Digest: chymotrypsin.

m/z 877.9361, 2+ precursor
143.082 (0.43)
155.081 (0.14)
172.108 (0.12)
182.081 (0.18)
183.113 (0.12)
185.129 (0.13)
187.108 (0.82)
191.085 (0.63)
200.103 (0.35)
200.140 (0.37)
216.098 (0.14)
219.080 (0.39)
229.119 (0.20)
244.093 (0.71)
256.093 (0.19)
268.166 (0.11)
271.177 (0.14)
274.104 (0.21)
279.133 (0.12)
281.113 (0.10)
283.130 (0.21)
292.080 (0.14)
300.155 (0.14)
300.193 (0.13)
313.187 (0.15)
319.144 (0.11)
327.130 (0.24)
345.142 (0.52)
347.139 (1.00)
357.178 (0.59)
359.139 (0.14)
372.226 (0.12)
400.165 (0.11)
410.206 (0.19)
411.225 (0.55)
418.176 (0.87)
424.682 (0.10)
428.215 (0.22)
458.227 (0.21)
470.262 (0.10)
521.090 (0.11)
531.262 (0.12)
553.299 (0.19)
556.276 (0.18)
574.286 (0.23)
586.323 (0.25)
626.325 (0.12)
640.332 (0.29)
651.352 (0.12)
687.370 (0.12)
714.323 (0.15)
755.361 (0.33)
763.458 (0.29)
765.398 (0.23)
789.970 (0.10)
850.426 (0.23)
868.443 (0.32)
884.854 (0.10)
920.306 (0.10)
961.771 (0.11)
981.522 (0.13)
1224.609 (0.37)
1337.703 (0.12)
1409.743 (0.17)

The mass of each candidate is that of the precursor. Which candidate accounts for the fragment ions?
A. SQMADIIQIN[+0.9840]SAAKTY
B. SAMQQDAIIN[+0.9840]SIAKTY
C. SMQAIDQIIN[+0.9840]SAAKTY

SMQAIDQIIN[+0.9840]SAAKTY, choice C. The b and y ion matches total 11 for A, 5 for B and 14 for C.

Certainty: confident, 99%
Fragment assignments: 347.139 b3, 418.176 b4, 191.085 a2, 357.178 int. IDQ, 411.225 y3, 345.142 int. N[+0.9840]SAA, 219.080 b2, 1224.609 y11, 755.361 y7, 868.443 y8, 640.332 y6, 850.426 y8-H2O, 428.215 int. QAID, 274.104 int. N[+0.9840]SA, 283.130 y2, 256.093 int. N[+0.9840]SA-H2O, 553.299 y5, 182.081 y1, 313.187 int. QAI, 271.177 int. AAK, 300.155 int. AID, 981.522 y9, 372.226 int. AAKT, 531.262 b5, 1337.703 y12, 319.144 a3, 400.165 b4-H2O, 470.262 int. IDQI